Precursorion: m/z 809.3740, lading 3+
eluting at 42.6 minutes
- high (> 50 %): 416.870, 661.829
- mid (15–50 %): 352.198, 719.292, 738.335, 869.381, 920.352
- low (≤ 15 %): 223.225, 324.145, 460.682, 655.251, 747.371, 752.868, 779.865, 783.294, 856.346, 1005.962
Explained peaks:
  352.198 b3
  460.682 y8^2+
  719.292 y7-64
  783.294 y7
  869.381 b7
  920.352 y8
Assignment: TLHWDTDPSVLQLHSDSDM(ox)GR, about even
Precursor neutral mass: 2425.100 Da

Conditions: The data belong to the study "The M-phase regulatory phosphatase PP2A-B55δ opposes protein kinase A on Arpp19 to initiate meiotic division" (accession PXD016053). The sample was taken from Xenopus laevis. Proteins trypsin-digested overnight, desalted on ZipTip C18; nanoLC (50 cm PepMap C18, 98 min gradient) on Q Exactive Plus, full scan 70,000 resolution, HCD Top20 data-dependent MS/MS. Proteolysis: trypsin. Data were collected on Q Exactive Plus.